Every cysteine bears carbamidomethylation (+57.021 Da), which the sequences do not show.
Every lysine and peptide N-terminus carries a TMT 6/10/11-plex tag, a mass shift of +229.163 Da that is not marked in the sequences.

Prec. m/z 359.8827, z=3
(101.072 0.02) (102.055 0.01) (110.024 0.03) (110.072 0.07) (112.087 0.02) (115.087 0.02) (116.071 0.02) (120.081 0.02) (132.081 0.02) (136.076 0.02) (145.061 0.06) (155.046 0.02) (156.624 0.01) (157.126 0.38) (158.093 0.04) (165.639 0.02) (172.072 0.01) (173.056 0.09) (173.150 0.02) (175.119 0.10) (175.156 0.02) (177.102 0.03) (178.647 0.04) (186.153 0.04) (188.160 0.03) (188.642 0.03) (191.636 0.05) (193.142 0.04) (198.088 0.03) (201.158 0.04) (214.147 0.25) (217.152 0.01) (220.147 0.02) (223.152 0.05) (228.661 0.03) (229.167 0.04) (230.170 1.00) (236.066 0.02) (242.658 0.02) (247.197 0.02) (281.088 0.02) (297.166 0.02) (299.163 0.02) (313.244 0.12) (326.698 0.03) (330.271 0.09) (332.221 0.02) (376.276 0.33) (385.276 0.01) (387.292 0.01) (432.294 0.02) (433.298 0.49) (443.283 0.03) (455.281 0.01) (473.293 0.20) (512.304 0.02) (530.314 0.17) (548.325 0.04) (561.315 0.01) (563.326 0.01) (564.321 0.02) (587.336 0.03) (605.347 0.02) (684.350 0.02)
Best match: VSGGGDK
Reliability: 95%
Modified residues: only the fixed ones | Theoretical neutral mass: 1076.6232 Da | Matched intensity: 41% | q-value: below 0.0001 | Protein: Unconventional myosin-If (Myo1f, P70248) | Protein's organism: Mus musculus
Annotation: 376.276 y1 +K, 188.642 y1^2+, 548.325 y3 +GD, 605.347 y4 +G, 473.293 b3 +VSG, 530.314 b4 +G, 587.336 b5 +G, 455.281 b3-18, 512.304 b4-18, 684.350 b6-18, 230.170 cleaved tag

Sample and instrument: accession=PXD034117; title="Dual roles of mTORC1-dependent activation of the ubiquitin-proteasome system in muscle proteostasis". The sample originates from Mus musculus. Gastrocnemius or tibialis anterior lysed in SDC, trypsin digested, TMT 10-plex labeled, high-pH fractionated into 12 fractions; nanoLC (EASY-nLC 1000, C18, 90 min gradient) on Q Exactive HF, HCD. Recorded for this sample: material: skeletal muscle. Digestion protease: trypsin. Spectra were acquired on Q Exactive HF.